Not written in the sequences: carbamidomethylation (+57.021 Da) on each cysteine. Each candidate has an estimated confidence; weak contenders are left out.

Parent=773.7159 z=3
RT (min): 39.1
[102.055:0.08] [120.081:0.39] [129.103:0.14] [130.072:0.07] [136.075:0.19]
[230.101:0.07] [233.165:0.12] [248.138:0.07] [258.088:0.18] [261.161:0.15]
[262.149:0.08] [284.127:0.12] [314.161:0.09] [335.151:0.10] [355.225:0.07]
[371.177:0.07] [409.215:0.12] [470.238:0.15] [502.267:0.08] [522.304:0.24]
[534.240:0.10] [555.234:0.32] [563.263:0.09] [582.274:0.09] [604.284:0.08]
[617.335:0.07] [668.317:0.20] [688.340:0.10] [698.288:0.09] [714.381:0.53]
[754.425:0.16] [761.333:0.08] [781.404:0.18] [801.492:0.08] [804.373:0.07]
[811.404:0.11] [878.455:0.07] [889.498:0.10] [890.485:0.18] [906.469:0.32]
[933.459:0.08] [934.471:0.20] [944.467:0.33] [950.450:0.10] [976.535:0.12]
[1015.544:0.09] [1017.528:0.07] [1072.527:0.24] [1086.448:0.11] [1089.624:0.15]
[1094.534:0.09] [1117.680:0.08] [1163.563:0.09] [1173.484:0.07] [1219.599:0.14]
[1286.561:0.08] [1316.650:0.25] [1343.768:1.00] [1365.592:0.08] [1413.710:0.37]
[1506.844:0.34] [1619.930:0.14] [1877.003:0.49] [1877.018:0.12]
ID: LSAHIPSAEPPFQYLIGCYR, 0.90
Mods: only the fixed ones | Error: -11.2 ppm | Explained intensity: 35% | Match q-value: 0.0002 | Protein match: RING-type E3 ubiquitin transferase (E5676_scaffold352G007670, A0A5A7UCZ1) | Position in protein: 68-87 | Residues the ladder does not order: L1-H4, P6-E9, G17-R20
Matched peaks: {"555.234": "y4", "668.317": "y5", "781.404": "y6", "944.467": "y7", "1072.527": "y8", "1219.599": "y9", "1316.650": "y10", "1413.710": "y11", "409.215": "b4", "522.304": "b5", "906.469": "b9", "502.267": "b10++", "1094.534": "y19-H2O++", "470.238": "int. PPFQ", "102.055": "imm E", "120.081": "imm F", "136.075": "imm Y"}

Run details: Sample source (organism): Cucumis melo var. momordica. Sample details: material: phloem sap extracellular vesicles. Peptides were generated by digestion with trypsin. The measurements were made on TripleTOF 5600.